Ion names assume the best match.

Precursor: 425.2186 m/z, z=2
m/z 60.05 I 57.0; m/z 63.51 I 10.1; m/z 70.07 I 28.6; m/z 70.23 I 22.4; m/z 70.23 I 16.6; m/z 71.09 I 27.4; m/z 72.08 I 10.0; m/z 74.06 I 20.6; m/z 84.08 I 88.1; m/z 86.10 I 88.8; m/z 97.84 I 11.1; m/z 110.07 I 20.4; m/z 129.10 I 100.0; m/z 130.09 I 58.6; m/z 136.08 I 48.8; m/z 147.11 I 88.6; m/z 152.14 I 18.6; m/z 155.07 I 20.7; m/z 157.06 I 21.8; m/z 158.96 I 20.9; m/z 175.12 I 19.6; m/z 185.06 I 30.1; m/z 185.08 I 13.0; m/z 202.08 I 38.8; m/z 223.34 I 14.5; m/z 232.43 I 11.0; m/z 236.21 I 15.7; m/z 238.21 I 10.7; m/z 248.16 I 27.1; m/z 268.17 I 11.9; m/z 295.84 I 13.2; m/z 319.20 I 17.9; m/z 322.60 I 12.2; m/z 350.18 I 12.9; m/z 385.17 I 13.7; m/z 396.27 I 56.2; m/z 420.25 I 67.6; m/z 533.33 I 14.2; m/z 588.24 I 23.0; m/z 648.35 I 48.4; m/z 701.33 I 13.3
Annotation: 147.11 is y1, 248.16 is y2, 319.20 is y3, 420.25 is y4, 533.33 is y5, 648.35 is y6, 202.08 is b2, 129.10 is y1-H2O, 130.09 is y1-NH3, 185.06 is b2-NH3, 60.05 is a1, 74.06 is imm. T, 84.08 is imm. K-NH3, 86.10 is imm. L/I
Suggested sequence: SNDLTATK, confident, 99%
Mods: none; Elemental formula: C34H60N10O15; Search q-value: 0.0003; From protein: GspD-like type II secretion system secretin protein (Fjoh_0618, A5FMB4); Order not shown by the fragments: S1-N2

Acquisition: Organism of origin: Flavobacterium johnsoniae. Experimental condition: strain: CJ1827 (streptomycin-resistant derivative of ATCC 17061); material: cell lysate; medium: Casitone Yeast Extract (CYE); extract: anti-GFP co-immunoprecipitation after DSSO cross-linking. Cleavage enzyme: trypsin. Note that the instrument was Q Exactive Plus. Fragment m/z values are singly charged equivalents where a charge could be assigned, and as recorded otherwise.